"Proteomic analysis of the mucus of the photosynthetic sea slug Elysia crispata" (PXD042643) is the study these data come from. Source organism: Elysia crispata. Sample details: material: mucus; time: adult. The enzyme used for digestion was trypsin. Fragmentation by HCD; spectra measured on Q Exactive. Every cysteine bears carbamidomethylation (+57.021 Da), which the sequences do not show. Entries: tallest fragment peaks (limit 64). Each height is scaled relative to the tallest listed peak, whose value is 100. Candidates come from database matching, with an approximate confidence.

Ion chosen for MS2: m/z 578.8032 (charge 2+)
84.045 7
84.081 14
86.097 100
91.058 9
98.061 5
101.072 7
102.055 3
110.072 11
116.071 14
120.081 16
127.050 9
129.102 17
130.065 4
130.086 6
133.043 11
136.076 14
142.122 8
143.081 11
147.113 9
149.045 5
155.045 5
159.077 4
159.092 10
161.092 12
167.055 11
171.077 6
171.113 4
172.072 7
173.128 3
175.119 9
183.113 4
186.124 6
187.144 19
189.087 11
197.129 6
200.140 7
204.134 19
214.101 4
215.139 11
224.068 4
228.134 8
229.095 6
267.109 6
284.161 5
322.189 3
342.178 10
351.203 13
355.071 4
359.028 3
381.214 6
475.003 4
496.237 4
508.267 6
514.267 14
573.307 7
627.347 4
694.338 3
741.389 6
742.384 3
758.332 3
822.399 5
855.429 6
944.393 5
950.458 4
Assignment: STLNNIYFGK
Conf.: 0.99
Formula: C53H81N13O16; Calculated mass: 1155.5924 Da; Precursor error: -0.5 ppm; Explained intensity: 60%; Species: Elysia crispata; Order not shown by the fragments: S1-T2
Fragment matches: Imm-K-17 = 84.081; Imm-L/I = 86.097; Imm-F = 120.081; y1-18 = 129.102; y1-17 = 130.086; Imm-Y = 136.076; y1 = 147.113; a2 = 161.092; b2-18 = 171.077; y2-18 = 186.124; int. TL-28 = 187.144; b2 = 189.087; int. TL-18 = 197.129; int. LN-28 = 200.140; y2 = 204.134; int. TL = 215.139; int. LN = 228.134; int. NN = 229.095; b3-18 = 284.161; int. LNN = 342.178; y3 = 351.203; y4 = 514.267; y5 = 627.347; y6 = 741.389; y7 = 855.429